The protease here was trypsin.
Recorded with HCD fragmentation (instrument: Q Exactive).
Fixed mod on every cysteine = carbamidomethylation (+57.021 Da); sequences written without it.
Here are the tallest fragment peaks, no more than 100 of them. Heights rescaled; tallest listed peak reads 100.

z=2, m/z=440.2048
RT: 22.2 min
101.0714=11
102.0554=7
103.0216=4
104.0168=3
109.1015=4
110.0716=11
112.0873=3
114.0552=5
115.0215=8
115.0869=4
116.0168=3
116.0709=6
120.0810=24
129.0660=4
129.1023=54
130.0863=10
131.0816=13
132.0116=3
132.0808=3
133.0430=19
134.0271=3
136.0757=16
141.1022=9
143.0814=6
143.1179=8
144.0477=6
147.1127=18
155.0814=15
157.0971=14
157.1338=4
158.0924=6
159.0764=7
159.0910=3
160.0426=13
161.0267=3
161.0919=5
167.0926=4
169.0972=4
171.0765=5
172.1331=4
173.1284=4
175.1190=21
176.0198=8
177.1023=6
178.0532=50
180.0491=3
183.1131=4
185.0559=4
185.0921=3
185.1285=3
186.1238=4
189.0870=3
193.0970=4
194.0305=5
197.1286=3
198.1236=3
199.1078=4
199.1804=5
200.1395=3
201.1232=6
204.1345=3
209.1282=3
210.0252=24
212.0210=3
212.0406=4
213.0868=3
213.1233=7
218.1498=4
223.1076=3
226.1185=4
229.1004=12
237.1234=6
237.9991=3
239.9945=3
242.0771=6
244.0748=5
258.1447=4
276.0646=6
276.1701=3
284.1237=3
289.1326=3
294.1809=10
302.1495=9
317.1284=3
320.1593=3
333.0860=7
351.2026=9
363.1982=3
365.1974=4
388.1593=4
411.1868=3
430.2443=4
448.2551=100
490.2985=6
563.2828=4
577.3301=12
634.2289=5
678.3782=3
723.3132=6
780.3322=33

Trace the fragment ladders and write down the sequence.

Precursor record: m/z 440.2048 | charge 2+ | neutral mass 878.395 Da.

y ions in order from the C-terminus, measured from water plus a proton (19.018):
y1 147.1127: +128.0949 = K
y2 294.1809: +147.0682 = F
y3 351.2026: +57.0217 = G
y4 448.2551: +97.0525 = P
y5 563.2828: +115.0277 = D
y6 723.3132: +160.0304 = C(+57.02)
y7 780.3322: +57.0190 = G
Going from the last y ion to the whole peptide (MH+): 99.07 = V

b series from the N-terminal end, starting value H+ (1.007):
b 157.0971: +156.0898 = a gap, perhaps R, or G + V
b 317.1284: +160.0313 = C(+57.02)

The spectrum matches VGCDPGFK, whose calculated mass is 878.396 Da.

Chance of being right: 99%
Peak assignments:
| m/z | ion |
|---|---|
| 120.0810 | immonium F |
| 129.1023 | a2 |
| 130.0863 | y1-NH3 |
| 133.0430 | immonium C(cam) |
| 147.1127 | y1 |
| 157.0971 | b2 |
| 276.1701 | y2-H2O |
| 289.1326 | a3 |
| 294.1809 | y2 |
| 302.1495 | internal-PGF |
| 317.1284 | b3 |
| 333.0860 | internal-GCD |
| 351.2026 | y3 |
| 430.2443 | y4-H2O |
| 448.2551 | y4 |
| 563.2828 | y5 |
| 723.3132 | y6 |
| 780.3322 | y7 |